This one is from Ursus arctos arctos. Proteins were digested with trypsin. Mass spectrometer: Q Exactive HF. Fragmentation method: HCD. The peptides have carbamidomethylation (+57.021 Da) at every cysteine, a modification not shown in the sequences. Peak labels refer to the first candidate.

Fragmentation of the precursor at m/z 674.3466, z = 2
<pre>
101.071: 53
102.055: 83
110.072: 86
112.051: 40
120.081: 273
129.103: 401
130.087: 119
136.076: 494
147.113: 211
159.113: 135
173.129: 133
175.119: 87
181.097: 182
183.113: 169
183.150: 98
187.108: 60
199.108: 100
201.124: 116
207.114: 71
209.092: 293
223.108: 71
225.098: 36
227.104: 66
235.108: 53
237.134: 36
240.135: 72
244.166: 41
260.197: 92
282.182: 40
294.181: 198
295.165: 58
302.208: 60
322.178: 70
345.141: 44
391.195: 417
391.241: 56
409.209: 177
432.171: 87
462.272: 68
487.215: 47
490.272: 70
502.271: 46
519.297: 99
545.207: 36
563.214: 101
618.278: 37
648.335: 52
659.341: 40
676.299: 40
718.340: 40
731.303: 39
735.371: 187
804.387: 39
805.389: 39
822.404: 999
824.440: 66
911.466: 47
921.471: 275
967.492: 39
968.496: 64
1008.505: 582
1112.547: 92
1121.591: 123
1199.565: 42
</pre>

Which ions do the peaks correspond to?
147.11 (y1 +K), 260.20 (y2 +L), 391.24 (y3 +M), 519.30 (y4 +Q), 648.34 (y5 +E), 735.37 (y6 +S), 822.40 (y7 +S), 921.47 (y8 +V), 1008.51 (y9 +S), 1121.59 (y10 +I), 227.10 (b2 +EP), 129.10 (y1-H2O), 130.09 (y1-NH3), 502.27 (y4-NH3), 718.34 (y6-NH3), 804.39 (y7-H2O), 209.09 (b2-H2O), 322.18 (b3-H2O), 409.21 (b4-H2O), 102.06 (a1), 199.11 (a2), 159.11 (internal SV-CO), 173.13 (internal IS-CO), 183.11 (internal IS-H2O), 187.11 (internal SV), 201.12 (internal IS), 345.14 (internal SEQ), 432.17 (internal SSEQ), 101.07 (imm. Q), 805.39 (y7-H2O M+1)

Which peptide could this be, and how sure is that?
1) EPISVSSEQMLK (99%)

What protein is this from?
Carbonic anhydrase (CA2, A0A452R1J4, Ursus americanus), residues 204 to 215 (other genes whose proteins hold it: 1).

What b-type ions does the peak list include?
b2.

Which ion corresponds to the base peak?
Identity of m/z 822.404: y7 - the last 7 residues (SSEQMLK), charge 1+.